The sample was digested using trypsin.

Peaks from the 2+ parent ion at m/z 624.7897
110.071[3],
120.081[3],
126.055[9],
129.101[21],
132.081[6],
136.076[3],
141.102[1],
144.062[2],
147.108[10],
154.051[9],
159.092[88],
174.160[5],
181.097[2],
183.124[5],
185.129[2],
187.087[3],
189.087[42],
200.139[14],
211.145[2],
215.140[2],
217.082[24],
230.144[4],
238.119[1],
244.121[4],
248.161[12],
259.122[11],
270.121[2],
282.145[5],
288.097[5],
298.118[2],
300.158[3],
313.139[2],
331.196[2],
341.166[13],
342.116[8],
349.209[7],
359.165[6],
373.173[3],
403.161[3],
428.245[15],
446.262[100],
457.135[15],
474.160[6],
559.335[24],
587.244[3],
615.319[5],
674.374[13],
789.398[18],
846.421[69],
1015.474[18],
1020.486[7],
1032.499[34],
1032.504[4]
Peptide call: SEWGDDIPTTK (prob. 99%)
Modified residues: none
Formula: C54H81N13O21
Monoisotopic mass: 1247.5670 Da
Share of listed intensity explained: 67%
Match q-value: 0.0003
Stretches of unproven order: S1-E2, D6-I7, T10-K11
Assignments:
ion	m/z
y4+	446.262
Imm-W	159.092
y8+	846.421
a2+	189.087
y9+	1032.499
b2+	217.082
y1-H2O+	129.101
y7+	789.398
y9-NH3+	1015.474
y6+	674.374
y2+	248.161
y3+	349.209
int WGDD	474.160
b3+	403.161
y3-H2O+	331.196
int IP	211.145